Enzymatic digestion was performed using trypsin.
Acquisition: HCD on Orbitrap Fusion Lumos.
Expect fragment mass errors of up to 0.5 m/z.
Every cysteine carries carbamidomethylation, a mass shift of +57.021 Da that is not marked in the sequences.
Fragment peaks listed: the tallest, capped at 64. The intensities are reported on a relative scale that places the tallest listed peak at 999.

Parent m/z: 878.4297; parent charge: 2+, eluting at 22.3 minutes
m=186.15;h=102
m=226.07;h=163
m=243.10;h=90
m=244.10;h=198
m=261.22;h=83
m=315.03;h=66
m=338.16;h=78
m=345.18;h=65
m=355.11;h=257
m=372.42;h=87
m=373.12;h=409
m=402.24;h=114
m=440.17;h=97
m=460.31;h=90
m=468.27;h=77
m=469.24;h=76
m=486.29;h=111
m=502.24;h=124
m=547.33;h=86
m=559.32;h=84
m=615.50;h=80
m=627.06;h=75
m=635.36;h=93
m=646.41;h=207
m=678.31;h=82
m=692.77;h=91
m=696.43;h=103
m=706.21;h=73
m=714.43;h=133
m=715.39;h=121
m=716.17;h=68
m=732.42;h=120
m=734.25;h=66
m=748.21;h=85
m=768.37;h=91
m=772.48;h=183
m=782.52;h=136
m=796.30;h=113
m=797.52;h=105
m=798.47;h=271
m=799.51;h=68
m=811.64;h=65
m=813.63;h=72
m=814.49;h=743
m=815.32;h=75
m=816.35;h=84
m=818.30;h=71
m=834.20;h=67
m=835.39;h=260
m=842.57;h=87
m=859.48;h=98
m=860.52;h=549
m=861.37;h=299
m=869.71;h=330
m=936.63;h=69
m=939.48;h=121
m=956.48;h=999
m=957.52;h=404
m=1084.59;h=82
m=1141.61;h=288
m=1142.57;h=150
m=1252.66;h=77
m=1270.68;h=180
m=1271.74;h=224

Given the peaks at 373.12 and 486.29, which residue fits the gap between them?
Delta = 113.17; match: leucine or isoleucine (L/I) (residue mass 113.08).

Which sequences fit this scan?
  ENEIEGKPSGPASAQNK | 99%

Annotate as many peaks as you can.
m/z 261.22: y2
m/z 460.31: y4
m/z 547.33: y5
m/z 715.39: y7
m/z 859.48: y9
m/z 956.48: y10
m/z 1084.59: y11
m/z 1141.61: y12
m/z 1270.68: y13
m/z 244.10: b2
m/z 373.12: b3
m/z 486.29: b4
m/z 243.10: y2-H2O
m/z 939.48: y10-NH3
m/z 1252.66: y13-H2O
m/z 627.06: y13-H2O++
m/z 226.07: b2-H2O
m/z 355.11: b3-H2O
m/z 468.27: b4-H2O
m/z 782.52: b7-H2O
m/z 345.18: a3
m/z 772.48: y8 or a7
m/z 869.71: parent-H2O++
m/z 957.52: y10 13C
m/z 1142.57: y12 13C